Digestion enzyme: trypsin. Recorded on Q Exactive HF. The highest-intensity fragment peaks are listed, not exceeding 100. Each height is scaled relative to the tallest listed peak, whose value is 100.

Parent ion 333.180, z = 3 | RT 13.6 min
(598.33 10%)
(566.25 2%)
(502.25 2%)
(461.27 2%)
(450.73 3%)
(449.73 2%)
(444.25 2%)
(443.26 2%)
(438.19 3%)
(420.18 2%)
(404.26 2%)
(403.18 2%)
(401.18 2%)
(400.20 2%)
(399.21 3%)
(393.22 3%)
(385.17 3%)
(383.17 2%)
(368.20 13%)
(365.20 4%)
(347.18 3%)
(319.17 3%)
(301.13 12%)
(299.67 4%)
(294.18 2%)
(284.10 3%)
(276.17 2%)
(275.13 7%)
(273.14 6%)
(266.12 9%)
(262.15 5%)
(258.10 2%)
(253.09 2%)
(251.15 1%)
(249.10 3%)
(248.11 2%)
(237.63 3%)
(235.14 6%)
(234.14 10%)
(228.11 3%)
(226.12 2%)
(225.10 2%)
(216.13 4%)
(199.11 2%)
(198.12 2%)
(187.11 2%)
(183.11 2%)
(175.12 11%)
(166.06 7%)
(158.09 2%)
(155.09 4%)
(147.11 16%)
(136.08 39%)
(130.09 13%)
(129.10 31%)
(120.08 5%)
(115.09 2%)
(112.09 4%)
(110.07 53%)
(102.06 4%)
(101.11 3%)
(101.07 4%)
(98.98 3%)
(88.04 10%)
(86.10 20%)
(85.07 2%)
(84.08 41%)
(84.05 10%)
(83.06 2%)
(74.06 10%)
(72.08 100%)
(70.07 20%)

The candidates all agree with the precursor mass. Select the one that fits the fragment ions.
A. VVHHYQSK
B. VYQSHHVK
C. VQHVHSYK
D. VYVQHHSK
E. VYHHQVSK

E

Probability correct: 99%
Annotated peaks: 147.11: y1, 74.06: y1^2, 234.14: y2, 461.27: y4, 598.33: y5, 299.67: y5^2, 368.20: y6^2, 449.73: y7^2, 129.10: y1-18, 130.09: y1-17, 216.13: y2-18, 443.26: y4-18, 444.25: y4-17, 235.14: a2, 187.11: internal VS, 266.12: internal HQ, 273.14: internal YH-28, 275.13: internal HH, 301.13: internal YH, 365.20: internal HQV, 403.18: internal HHQ, 438.19: internal YHH, 502.25: internal HHQV, 566.25: internal YHHQ, 72.08: Imm-V, 84.05: Imm-Q-17, 84.08: Imm-K-17, 101.07: Imm-Q, 101.11: Imm-K, 110.07: Imm-H, 136.08: Imm-Y